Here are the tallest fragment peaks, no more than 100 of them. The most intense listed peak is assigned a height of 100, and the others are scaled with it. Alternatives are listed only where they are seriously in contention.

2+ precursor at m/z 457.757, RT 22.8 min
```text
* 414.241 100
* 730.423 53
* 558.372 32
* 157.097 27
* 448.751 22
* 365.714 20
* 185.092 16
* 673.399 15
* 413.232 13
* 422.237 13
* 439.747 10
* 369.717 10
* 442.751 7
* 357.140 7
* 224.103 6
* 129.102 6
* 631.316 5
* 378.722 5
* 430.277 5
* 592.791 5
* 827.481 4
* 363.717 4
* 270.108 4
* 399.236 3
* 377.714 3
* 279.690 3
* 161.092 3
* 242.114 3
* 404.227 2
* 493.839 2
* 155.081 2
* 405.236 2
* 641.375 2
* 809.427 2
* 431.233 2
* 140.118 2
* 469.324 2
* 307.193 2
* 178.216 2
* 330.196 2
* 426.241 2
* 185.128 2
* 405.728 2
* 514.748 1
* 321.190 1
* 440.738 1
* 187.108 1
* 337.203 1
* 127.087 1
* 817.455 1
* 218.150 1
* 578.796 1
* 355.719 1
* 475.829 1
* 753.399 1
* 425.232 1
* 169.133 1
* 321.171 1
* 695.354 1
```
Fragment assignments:
414.24	y(8)++
730.42	y(7)
558.37	y(5)
157.10	a(2)
448.75	precursor-H2O++
365.71	y(7)++
185.09	b(2)
673.40	y(6)
413.23	b(8)++
357.14	b(4)
224.10	b(3)-H2O
430.28	y(4)
827.48	y(8)
270.11	PGD internal
377.71	b(7)++
279.69	y(5)++
161.09	y(2)
242.11	b(3)
404.23	b(8)-H2O++
155.08	PG internal
405.24	y(8)-H2O++
469.32	KRLA internal
185.13	LA internal
405.73	y(8)-NH3++
337.20	y(6)++
127.09	PG-CO internal
321.17	b(6)++
Ranked matches: {"SPGDKRLAA": "99%"}
Monoisotopic mass: 913.4981 Da; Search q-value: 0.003; Protein match: Apolipoprotein B-100 (APOB, P04114); Species: Homo sapiens

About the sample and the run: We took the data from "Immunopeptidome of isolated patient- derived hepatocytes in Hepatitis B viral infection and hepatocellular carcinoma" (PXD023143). The sample under study is from Homo sapiens. The experiment did not involve protease digestion of the sample. Which instrument and fragmentation? Orbitrap Fusion Lumos and HCD.